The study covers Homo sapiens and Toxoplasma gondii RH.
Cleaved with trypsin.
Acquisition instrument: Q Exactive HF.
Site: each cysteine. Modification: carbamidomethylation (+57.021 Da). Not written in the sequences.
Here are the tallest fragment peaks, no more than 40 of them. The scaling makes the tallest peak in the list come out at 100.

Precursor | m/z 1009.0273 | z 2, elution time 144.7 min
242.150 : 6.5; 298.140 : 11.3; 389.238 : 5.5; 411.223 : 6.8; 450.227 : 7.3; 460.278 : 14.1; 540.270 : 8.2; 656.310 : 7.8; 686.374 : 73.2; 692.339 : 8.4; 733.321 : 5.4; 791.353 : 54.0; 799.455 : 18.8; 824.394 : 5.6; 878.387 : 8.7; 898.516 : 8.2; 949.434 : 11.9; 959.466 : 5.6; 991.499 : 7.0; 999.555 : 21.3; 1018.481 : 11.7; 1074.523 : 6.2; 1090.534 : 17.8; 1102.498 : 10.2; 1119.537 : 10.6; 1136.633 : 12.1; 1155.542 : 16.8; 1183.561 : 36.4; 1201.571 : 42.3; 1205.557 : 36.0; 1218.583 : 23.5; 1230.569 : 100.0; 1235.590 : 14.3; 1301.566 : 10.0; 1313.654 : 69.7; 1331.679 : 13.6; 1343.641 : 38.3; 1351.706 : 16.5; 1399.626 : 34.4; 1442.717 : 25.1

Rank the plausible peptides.
- QIFNYTNHTVLPEALEK	99%

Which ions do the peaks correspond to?
389.238: y3; 460.278: y4; 686.374: y6; 799.455: y7; 898.516: y8; 999.555: y9; 1136.633: y10; 1351.706: y12; 242.150: b2; 1018.481: b8; 1119.537: b9; 1218.583: b10; 1331.679: b11; 1102.498: b9-17; 1201.571: b10-17; 1313.654: b11-18; 298.140: internal PEA; 411.223: internal LPEA; 540.270: internal PEALE

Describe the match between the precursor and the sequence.
The m/z should be 1009.0231 in theory, so the error is +4.2 ppm.

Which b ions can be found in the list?
b2, b8, b9, b10 and b11.

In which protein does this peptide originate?
Alpha-1,4 glucan phosphorylase (BN1205_094750, A0A125YFU7, Toxoplasma gondii), residues 412 to 428.

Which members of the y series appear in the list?
y3, y4, y6, y7, y8, y9, y10 and y12.